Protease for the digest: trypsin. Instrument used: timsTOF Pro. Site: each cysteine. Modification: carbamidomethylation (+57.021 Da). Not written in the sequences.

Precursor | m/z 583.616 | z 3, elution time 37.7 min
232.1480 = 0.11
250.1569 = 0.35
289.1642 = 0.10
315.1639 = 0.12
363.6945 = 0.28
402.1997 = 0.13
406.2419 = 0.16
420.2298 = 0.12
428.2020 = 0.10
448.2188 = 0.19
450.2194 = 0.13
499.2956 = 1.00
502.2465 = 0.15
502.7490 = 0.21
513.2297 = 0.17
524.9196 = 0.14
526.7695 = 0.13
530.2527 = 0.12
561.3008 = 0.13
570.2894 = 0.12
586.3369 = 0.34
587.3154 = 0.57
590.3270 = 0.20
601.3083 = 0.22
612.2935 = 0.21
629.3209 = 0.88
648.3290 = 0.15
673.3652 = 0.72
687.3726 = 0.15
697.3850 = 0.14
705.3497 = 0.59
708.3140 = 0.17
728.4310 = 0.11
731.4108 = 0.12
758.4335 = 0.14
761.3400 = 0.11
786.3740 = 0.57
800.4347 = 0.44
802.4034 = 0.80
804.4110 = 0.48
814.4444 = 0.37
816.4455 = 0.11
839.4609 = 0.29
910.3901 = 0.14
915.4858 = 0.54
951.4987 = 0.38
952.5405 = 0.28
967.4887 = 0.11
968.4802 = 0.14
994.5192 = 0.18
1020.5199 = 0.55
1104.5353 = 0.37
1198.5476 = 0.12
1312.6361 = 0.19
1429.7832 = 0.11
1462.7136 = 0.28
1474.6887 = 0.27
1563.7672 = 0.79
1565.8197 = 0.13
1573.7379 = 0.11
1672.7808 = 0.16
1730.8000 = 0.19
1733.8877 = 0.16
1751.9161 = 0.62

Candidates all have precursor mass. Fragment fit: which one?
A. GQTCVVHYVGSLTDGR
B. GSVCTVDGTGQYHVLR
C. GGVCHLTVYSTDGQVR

Option A. Totals of matched b and y ions: 9 for A, 0 for B and 0 for C.

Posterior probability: 0.99
Fragment ions: {"y4+": 448.2188, "y5+": 561.3008, "y6+": 648.3290, "y7+": 705.3497, "y8+": 804.4110, "y9+": 967.4887, "y10+": 1104.5353, "y13+": 1462.7136, "y14+": 1563.7672}